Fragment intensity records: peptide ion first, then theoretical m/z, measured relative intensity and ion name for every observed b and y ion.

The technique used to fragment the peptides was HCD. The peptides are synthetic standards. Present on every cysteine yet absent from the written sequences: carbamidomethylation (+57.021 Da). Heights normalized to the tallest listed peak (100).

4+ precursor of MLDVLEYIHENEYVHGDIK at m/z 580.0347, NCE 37
(147.113,70.0%) y1|(245.132,36.0%) b2|(260.197,100.0%) y2|(285.156,4.0%) y5(2+)|(360.159,42.0%) b3|
(375.224,8.0%) y3|(432.245,50.0%) y4|(459.227,2.0%) b4|(569.304,70.0%) y5|(602.286,6.0%) y10(2+)|
(620.304,6.0%) y15(3+)|(668.373,18.0%) y6|(670.815,64.0%) y11(2+)|(727.357,16.0%) y12(2+)|(729.364,2.0%) y18(3+)|
(808.889,14.0%) y13(2+)|(831.436,16.0%) y7|(864.417,10.0%) b7|(873.410,16.0%) y14(2+)|(929.952,18.0%) y15(2+)|
(960.479,8.0%) y8|(979.486,4.0%) y16(2+)|(1029.467,4.0%) b17(2+)|(1037.000,4.0%) y17(2+)|(1074.521,26.0%) y9|
(1203.564,30.0%) y10|(1340.623,26.0%) y11

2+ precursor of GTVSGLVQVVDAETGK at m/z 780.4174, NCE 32
(147.113,5.0%) y1|(159.076,10.0%) b2|(204.134,18.0%) y2|(258.145,30.0%) b3|(305.182,42.0%) y3|
(345.177,14.0%) b4|(402.198,7.0%) b5|(434.225,23.0%) y4|(473.746,2.0%) y9(2+)|(505.262,47.0%) y5|
(515.282,15.0%) b6|(523.280,3.0%) y10(2+)|(614.351,7.0%) b7|(620.289,54.0%) y6|(719.357,76.0%) y7|
(742.409,4.0%) b8|(818.425,69.0%) y8|(841.478,3.0%) b9|(946.484,88.0%) y9|(1045.552,100.0%) y10|
(1158.636,20.0%) y11|(1215.658,43.0%) y12|(1302.690,44.0%) y13|(1401.758,3.0%) y14

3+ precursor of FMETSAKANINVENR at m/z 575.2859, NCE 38
(175.119,40.6%) y1|(279.116,18.8%) b2|(289.162,33.3%) y2|(408.159,3.1%) b3|(418.204,15.6%) y3|
(517.273,26.0%) y4|(529.291,17.7%) y9(2+)|(631.316,45.8%) y5|(723.371,4.2%) y13(2+)|(744.400,22.9%) y6|
(858.443,54.2%) y7|(929.480,100.0%) y8|(1057.575,20.8%) y9|(1128.612,4.2%) y10

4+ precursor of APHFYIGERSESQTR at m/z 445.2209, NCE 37
(169.097,1.0%) b2|(175.119,20.0%) y1|(276.167,12.0%) y2|(306.156,9.0%) b3|(404.225,2.0%) y3|
(432.220,10.0%) y7(2+)|(453.224,10.0%) b4|(491.257,15.0%) y4|(496.741,6.0%) y8(2+)|(525.252,100.0%) y9(2+)|
(537.262,8.0%) y13(3+)|(581.794,24.0%) y10(2+)|(616.288,11.0%) b5|(620.300,5.0%) y5|(663.326,22.0%) y11(2+)|
(707.332,16.0%) y6|(736.860,35.0%) y12(2+)|(805.390,4.0%) y13(2+)

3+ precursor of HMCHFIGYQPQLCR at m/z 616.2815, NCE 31
(175.119,16.0%) y1|(269.107,3.0%) b2|(283.602,15.0%) b4(2+)|(335.150,3.0%) y2|(337.176,14.0%) y5(2+)|
(357.136,27.0%) b5(2+)|(413.678,14.0%) b6(2+)|(429.137,3.0%) b3|(442.189,27.0%) b7(2+)|(448.234,8.0%) y3|
(523.720,9.0%) b8(2+)|(566.196,32.0%) b4|(576.292,13.0%) y4|(587.750,5.0%) b9(2+)|(673.345,100.0%) y5|
(713.265,17.0%) b5|(801.404,7.0%) y6|(826.349,4.0%) b6|(883.370,11.0%) b7|(964.467,3.0%) y7|
(1021.488,27.0%) y8|(1046.433,13.0%) b8|(1134.572,4.0%) y9|(1174.492,3.0%) b9

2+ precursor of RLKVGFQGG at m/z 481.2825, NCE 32
(133.061,33.3%) y2|(261.119,41.7%) y3|(270.192,25.0%) b2|(351.227,33.3%) b6(2+)|(398.287,50.0%) b3|
(415.256,58.3%) b7(2+)|(443.767,25.0%) b8(2+)|(497.356,66.7%) b4|(554.377,66.7%) b5|(701.446,100.0%) b6|
(829.504,16.7%) b7

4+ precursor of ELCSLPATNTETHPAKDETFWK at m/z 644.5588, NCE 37
(147.113,54.0%) y1|(243.134,31.0%) b2|(333.192,90.0%) y2|(403.165,16.0%) b3|(477.240,6.0%) y7(2+)|
(480.261,24.0%) y3|(490.197,21.0%) b4|(512.759,3.0%) y8(2+)|(561.285,48.0%) y9(2+)|(581.308,23.0%) y4|
(584.286,3.0%) b16(3+)|(603.281,25.0%) b5|(629.814,12.0%) y10(2+)|(658.318,15.0%) y17(3+)|(680.338,16.0%) y11(2+)|
(699.325,3.0%) b19(3+)|(700.333,3.0%) b6|(710.351,22.0%) y5|(744.859,10.0%) y12(2+)|(771.371,16.0%) b7|
(795.383,21.0%) y13(2+)|(811.878,6.0%) b15(2+)|(825.378,25.0%) y6|(852.405,34.0%) y14(2+)|(872.418,3.0%) b8|
(902.929,29.0%) y15(2+)|(938.447,21.0%) y16(2+)|(953.473,19.0%) y7|(986.974,13.0%) y17(2+)|(1024.510,16.0%) y8|
(1121.563,100.0%) y9|(1258.621,10.0%) y10|(1359.669,6.0%) y11|(1622.748,2.0%) b15

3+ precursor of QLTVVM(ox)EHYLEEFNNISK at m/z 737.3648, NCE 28
(147.113,7.0%) y1|(234.145,27.0%) y2|(242.150,20.0%) b2|(343.198,7.0%) b3|(347.229,5.0%) y3|
(461.272,4.0%) y4|(575.315,8.0%) y5|(697.341,9.0%) y11(2+)|(722.383,13.0%) y6|(761.862,7.0%) y12(2+)|
(835.380,43.0%) y13(2+)|(851.426,14.0%) y7|(884.914,100.0%) y14(2+)|(934.448,26.0%) y15(2+)|(954.471,3.0%) b8|
(980.468,23.0%) y8|(984.972,70.0%) y16(2+)|(1041.514,5.0%) y17(2+)|(1093.552,17.0%) y9|(1256.616,13.0%) y10|
(1393.675,2.0%) y11

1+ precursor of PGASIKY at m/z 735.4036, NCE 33
(155.081,13.0%) b2|(226.119,61.0%) b3|(310.176,47.0%) y2|(313.151,100.0%) b4|(426.235,41.0%) b5|
(554.330,43.0%) b6|(638.351,10.0%) y6